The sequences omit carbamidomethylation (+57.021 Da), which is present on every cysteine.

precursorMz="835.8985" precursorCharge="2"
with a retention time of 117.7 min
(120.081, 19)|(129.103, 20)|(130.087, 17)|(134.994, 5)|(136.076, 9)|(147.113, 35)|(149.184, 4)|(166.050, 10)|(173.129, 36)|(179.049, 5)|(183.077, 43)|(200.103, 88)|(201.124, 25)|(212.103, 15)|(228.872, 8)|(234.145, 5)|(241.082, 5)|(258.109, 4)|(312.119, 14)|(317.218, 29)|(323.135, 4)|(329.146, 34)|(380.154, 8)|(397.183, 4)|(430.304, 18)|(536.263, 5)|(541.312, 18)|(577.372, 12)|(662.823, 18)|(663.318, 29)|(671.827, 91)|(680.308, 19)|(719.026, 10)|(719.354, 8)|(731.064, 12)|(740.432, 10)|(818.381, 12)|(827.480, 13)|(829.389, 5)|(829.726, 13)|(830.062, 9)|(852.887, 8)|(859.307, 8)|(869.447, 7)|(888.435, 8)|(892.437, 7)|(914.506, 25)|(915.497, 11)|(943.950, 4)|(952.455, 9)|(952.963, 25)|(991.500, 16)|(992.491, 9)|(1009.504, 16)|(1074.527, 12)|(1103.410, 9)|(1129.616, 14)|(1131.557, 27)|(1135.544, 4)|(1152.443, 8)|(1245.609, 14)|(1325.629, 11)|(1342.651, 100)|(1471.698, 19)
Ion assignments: y1 +K = 147.113 | y3 +GI = 317.218 | y4 +L = 430.304 | y5 +F = 577.372 | y6 +Y = 740.432 | y7 +S = 827.480 | y8 +S = 914.506 | y9 +C = 1074.527 | y10 +G = 1131.557 | y11 +N = 1245.609 | y12 +P = 1342.651 | y12^2 = 671.827 | y13 +E = 1471.698 | b2 +AQ = 200.103 | b3 +E = 329.146 | y1-H2O = 129.103 | y1-NH3 = 130.087 | y12-NH3 = 1325.629 | y12-H2O^2 = 662.823 | y12-NH3^2 = 663.318 | b2-NH3 = 183.077 | b3-NH3 = 312.119 | int PN = 212.103 | int QE = 258.109 | imm F = 120.081 | imm Y = 136.076
Call: AQEPNGCSSYFLGIK
Conf.: firm
Formula: C73H111N19O24S
Precursor error: +3.3 ppm
Intensity explained: 65%
Cleavages seen: 12 of 14
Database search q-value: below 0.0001
Taxon: Mus musculus
Order taken from the database: A1-Q2, G13-I14

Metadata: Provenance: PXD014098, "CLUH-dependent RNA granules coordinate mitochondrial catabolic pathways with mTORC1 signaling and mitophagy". In terms of species, the sample is from Mus musculus. The peptides result from digestion with trypsin. Instrument: Q Exactive, HCD.